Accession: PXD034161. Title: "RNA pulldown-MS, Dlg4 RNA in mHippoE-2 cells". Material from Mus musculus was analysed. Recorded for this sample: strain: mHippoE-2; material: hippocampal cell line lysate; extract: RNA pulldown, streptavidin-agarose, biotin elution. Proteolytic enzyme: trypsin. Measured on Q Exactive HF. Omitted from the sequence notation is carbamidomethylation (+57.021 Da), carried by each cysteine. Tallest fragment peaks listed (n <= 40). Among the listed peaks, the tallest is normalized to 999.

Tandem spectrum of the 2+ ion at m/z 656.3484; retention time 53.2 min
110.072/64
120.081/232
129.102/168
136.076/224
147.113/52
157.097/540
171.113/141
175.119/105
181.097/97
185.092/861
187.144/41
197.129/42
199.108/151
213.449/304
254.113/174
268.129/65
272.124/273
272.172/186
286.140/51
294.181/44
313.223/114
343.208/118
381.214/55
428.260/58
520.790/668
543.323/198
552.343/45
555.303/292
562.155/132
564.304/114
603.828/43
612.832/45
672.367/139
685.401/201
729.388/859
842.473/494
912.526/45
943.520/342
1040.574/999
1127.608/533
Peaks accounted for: y1 +R (175.12); y2 +P (272.17); y3 +A (343.21); y5 +SL (543.32); y6 +E (672.37); y7 +G (729.39); y8 +L (842.47); y9 +T (943.52); y10 +P (1040.57); y10^2+ (520.79); y11 +S (1127.61); y11^2+ (564.30); y12^2+ +P (612.83); b2 +SP (185.09); b3 +S (272.12); y11-H2O^2+ (555.30); y12-H2O^2+ (603.83); b3-H2O (254.11); a2 (157.10); LG internal (171.11); PT-H2O internal (181.10); PT internal (199.11); SPT-H2O internal (268.13); SPT internal (286.14)
Candidate peptides:
1. SPSPTLGESLAPR (almost certain, 99%)
Modifications: none
Molecular formula: C56H94N16O20
Monoisotopic mass: 1310.6830 Da
Mass error: -0.6 ppm
Share of listed intensity explained: 80%
Bonds covered: 11 of 12
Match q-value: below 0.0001
From protein: Pleckstrin homology-like domain family B member 1 (Phldb1, Q6PDH0)
Observed mass: 1310.682 Da